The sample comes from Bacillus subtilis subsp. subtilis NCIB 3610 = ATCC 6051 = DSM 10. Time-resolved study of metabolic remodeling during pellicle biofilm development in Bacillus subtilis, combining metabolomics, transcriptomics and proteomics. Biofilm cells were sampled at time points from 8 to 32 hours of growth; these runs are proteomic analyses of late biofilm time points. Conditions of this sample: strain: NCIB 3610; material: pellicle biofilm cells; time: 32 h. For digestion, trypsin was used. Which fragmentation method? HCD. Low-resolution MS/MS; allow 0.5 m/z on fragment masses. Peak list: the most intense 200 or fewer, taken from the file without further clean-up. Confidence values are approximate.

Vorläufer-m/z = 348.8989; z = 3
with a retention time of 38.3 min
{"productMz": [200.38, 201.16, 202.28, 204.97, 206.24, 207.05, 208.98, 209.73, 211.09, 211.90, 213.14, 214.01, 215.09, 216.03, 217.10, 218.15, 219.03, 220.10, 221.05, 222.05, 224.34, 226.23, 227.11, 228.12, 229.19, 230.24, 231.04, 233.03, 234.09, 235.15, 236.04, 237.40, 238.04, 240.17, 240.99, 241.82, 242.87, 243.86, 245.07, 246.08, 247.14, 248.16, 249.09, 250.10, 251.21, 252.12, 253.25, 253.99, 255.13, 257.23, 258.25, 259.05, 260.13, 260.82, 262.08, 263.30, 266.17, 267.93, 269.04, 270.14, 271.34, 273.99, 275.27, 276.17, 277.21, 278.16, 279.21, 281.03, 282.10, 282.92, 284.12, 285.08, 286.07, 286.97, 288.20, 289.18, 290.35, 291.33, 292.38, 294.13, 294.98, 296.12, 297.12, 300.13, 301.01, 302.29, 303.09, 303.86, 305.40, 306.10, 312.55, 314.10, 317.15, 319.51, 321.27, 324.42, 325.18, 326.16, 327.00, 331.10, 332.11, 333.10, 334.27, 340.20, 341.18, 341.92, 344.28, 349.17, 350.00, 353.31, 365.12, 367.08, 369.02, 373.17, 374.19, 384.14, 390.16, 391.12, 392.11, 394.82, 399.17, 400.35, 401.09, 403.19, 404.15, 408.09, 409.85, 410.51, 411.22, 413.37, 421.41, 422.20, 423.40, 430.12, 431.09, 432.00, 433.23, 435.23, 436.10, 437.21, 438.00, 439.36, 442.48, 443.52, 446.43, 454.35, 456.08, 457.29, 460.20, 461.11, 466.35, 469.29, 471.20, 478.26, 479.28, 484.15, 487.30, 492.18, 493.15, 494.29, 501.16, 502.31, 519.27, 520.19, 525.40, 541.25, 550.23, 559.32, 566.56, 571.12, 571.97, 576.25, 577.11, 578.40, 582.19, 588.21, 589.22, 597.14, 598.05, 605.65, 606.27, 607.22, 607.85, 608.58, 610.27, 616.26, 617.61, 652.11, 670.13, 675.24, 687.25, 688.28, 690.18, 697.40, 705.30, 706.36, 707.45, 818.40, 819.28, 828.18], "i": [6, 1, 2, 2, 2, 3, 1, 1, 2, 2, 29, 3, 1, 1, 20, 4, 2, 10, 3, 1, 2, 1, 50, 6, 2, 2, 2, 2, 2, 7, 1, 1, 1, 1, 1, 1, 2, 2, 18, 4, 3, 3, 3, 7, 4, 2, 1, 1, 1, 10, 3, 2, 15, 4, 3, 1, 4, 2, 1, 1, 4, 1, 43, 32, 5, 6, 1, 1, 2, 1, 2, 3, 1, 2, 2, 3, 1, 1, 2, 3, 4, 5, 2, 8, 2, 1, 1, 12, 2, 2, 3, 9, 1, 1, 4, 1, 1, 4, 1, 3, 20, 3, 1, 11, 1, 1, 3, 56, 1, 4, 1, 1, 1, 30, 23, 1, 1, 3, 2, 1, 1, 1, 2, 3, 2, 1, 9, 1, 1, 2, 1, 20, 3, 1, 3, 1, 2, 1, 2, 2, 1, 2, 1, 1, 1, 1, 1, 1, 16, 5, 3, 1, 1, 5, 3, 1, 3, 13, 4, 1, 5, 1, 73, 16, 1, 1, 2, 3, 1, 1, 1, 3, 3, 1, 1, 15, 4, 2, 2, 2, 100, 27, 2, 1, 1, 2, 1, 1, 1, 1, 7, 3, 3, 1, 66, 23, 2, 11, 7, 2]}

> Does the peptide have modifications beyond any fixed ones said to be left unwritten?
No reportable modification.

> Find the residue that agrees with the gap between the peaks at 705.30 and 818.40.
The two peaks differ by 113.10; this matches leucine or isoleucine (L/I), residue mass 113.08.

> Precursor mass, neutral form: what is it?
It comes to 1043.675 Da, via (m/z − 1.00728) × 3.

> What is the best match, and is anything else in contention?
IIIVSPFKK
Confidence in the match: 99%
Alternative assignments: none found

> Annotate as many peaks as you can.
- 275.27: y2
- 422.20: y3
- 519.27: y4
- 260.13: y4²⁺
- 606.27: y5
- 303.86: y5²⁺
- 705.30: y6
- 818.40: y7
- 409.85: y7²⁺
- 227.11: b2
- 340.20: b3
- 220.10: b4²⁺
- 257.23: y2-H2O
- 423.40: y3 isotope
- 520.19: y4 isotope
- 607.22: y5 isotope
- 706.36: y6 isotope
- 819.28: y7 isotope